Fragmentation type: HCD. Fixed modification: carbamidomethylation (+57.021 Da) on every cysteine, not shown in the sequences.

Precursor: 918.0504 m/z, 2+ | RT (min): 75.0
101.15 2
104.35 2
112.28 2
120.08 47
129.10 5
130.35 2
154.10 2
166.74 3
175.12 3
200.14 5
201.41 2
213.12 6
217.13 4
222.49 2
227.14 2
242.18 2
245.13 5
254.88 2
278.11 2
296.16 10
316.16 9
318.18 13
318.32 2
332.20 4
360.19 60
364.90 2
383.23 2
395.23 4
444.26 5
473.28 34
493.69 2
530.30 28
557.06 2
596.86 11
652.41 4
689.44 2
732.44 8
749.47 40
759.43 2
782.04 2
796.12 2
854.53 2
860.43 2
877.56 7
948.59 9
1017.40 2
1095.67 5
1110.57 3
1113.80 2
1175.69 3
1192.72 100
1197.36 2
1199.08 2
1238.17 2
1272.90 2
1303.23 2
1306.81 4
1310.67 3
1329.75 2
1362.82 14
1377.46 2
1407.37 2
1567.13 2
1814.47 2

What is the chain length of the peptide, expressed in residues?
Peptide length = 17 residues.

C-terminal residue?
Arginine [R].

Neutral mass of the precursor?
It comes to 1834.086 Da, via (m/z − 1.00728) × 2.

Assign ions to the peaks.
y1 +R (175.12), y6 (652.41), y7 +P (749.47), y8 +K (877.56), y9 +A (948.59), y10 +F (1095.67), y11 +P (1192.72), y11^2 (596.86), y13 +GI (1362.82), b2 +[Acetyl]-AV (213.12), b3 +F (360.19), b4 +L (473.28), b5 +G (530.30), y7-NH3 (732.44), y11-NH3 (1175.69), a3 (332.20), internal-AK (200.14), internal-PF-CO (217.13), internal-PF (245.13), internal-PFA (316.16), internal-FLG (318.18), internal-PFAK (444.26), Imm-F (120.08)

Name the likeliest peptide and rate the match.
[Acetyl]-AVFLGIPFAKPPLGPLR
Est. probability: 0.99
Runners-up: -

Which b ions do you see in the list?
b2, b3, b4 and b5.